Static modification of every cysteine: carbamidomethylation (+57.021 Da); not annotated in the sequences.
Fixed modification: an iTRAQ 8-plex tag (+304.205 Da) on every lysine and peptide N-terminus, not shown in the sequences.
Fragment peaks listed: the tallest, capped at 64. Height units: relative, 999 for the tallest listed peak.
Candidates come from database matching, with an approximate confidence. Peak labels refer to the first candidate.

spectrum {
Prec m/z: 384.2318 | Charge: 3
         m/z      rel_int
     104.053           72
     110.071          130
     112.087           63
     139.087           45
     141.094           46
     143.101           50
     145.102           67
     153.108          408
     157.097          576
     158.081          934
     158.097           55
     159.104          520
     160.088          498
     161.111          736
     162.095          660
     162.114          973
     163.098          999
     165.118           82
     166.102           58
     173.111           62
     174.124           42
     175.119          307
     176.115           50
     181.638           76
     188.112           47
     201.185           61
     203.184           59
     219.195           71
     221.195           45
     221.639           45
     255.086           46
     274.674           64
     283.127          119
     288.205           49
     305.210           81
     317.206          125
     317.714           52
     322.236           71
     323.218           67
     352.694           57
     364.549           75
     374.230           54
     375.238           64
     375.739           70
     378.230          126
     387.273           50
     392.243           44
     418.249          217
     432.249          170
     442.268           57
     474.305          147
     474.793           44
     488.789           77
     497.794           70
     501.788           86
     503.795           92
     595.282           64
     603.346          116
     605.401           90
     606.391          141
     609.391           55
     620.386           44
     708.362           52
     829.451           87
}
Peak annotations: 175.119 [y1], 288.205 [y2], 387.273 [y3], 474.305 [y4], 603.346 [y5], 392.243 [b1], 274.674 [b2²⁺], 432.249 [b5²⁺], 488.789 [b6²⁺], 378.230 [parent-H2O³⁺], 112.087 [R-NH3 immonium], 305.210 [tag ion]
Call: SRESVLR
How sure: fairly high
Next best: none in contention
Mods: only the fixed ones; Molecular formula: C41[13C]7H87N16[15N]O15; Calculated monoisotopic mass: 1149.6773 Da; Error: -3.2 ppm; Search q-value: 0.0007; Source protein: Signal recognition particle subunit SRP72 (PHATRDRAFT_48508, B7G7I1); Species: Phaeodactylum tricornutum; Neutral mass: 1149.674 Da; Stretches of unproven order: none

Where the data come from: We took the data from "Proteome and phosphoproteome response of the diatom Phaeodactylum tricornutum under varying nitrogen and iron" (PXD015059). The biological material was derived from Phaeodactylum tricornutum. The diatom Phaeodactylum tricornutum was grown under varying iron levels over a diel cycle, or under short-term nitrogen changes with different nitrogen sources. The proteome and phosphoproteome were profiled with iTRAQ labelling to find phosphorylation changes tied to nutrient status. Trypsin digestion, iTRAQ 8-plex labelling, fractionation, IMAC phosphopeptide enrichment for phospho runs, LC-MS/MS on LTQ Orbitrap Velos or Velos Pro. Enzyme: trypsin. Mass spectrometer: LTQ Orbitrap Velos.